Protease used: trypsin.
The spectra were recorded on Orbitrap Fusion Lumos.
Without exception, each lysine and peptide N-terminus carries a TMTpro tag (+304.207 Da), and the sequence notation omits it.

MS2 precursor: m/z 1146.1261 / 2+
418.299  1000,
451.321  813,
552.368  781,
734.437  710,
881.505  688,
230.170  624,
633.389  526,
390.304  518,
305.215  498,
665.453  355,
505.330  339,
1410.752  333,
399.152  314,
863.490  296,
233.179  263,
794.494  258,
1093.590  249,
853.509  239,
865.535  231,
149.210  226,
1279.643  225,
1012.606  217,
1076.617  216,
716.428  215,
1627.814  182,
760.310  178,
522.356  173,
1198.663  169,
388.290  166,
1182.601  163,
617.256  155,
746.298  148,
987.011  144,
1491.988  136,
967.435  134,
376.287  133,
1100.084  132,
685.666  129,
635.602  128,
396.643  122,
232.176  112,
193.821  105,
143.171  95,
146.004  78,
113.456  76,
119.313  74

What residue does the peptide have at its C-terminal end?
Lysine, symbol K.

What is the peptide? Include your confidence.
1) LSQTFPN(deam)ADFAEITK [very high, 99%]

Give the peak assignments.
418.299: b1
451.321: y1
552.368: y2
734.437: b4
881.505: b5
633.389: b3
390.304: a1
305.215: tag ion
665.453: y3
505.330: b2
1410.752: y10
399.152: int PN(deam)AD
863.490: b5-H2O
794.494: y4
1093.590: b7
853.509: a5
865.535: y5
1279.643: b9
1012.606: y6
716.428: b4-H2O
1198.663: y8
617.256: int PN(deam)ADFA

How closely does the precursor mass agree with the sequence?
By calculation the m/z is 1146.1244, which means an error of +1.5 ppm.

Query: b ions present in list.
b1, b2, b3, b4, b5, b7 and b9.

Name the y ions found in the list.
y1, y2, y3, y4, y5, y6, y8 and y10.

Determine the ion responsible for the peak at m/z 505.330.
m/z 505.330 is identified as b2, representing the first 2 residues (LS), charge 1+.